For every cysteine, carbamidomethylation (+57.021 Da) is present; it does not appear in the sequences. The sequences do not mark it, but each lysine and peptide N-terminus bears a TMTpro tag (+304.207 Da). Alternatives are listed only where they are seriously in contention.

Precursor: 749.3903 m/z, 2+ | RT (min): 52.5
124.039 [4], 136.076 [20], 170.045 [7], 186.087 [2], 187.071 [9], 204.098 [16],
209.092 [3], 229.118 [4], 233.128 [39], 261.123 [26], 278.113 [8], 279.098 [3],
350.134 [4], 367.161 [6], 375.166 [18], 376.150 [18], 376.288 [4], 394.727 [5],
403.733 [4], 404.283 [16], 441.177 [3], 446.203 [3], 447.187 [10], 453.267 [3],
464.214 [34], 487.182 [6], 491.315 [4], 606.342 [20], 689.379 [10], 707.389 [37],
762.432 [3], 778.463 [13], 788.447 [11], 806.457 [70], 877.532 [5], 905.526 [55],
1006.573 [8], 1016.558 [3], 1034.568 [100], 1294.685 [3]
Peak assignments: y2 +NA (204.098); y3 +Y (367.161); y4 +P (464.214); b1 +V (404.283); b2 +S (491.315); b3 +D (606.342); b4 +T (707.389); b5 +V (806.457); b6 +V (905.526); b7 +E (1034.568); b9 +PY (1294.685); y2-18 (186.087); y2-17 (187.071); y3-17 (350.134); y4-18 (446.203); y4-17 (447.187); b4-18 (689.379); b5-18 (788.447); b7-18 (1016.558); a1 (376.288); a5 (778.463); a6 (877.532); a7 (1006.573); int(VE) (229.118); int(PY-28) (233.128); int(PY) (261.123); int(YN) (278.113); int(PYN) (375.166); Imm-Y (136.076)
Proposed sequence: VSDTVVEPYNA - 99%
Monoisotopic mass: 1496.7683 Da | Mass error: -1.5 ppm | Explained intensity: 90% | Cleavages seen: 9 of 10 | Residues the ladder does not order: N10-A11

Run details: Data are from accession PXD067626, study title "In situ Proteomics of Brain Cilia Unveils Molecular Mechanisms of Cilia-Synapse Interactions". The sample was prepared from Mus musculus. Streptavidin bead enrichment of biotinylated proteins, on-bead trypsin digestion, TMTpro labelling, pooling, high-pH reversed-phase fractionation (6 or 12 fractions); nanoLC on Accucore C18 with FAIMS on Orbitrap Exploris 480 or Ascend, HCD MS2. Proteolysis: trypsin. Fragmentation used: HCD.